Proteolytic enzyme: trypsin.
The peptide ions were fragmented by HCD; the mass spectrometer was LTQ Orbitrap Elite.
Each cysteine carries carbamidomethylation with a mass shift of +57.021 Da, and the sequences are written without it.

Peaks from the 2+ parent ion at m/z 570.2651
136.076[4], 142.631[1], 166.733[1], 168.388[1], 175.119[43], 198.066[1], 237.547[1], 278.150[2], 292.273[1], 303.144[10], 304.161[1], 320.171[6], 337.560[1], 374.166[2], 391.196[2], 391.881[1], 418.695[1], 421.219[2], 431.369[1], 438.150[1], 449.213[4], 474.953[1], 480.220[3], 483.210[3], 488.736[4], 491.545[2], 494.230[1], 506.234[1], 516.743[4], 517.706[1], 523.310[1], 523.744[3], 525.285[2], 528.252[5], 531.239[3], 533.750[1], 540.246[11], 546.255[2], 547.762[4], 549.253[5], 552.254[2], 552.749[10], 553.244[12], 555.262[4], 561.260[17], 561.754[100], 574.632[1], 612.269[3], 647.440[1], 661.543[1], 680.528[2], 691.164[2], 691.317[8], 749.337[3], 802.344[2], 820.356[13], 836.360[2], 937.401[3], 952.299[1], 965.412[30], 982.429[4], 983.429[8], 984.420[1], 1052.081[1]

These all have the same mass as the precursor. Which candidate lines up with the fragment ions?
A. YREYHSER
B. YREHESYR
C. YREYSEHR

YREYHSER, option A.

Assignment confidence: 0.99
Interpreted peaks: 175.12: y1 | 304.16: y2 | 391.20: y3 | 528.25: y4 | 691.32: y5 | 820.36: y6 | 488.74: y7++ | 320.17: b2 | 449.21: b3 | 612.27: b4 | 749.34: b5 | 836.36: b6 | 418.70: b6++ | 965.41: b7 | 483.21: b7++ | 374.17: y3-NH3 | 802.34: y6-H2O | 480.22: y7-NH3++ | 303.14: b2-NH3 | 421.22: a3 | 561.26: parent-H2O++ | 561.75: parent-NH3++ | 136.08: Y immonium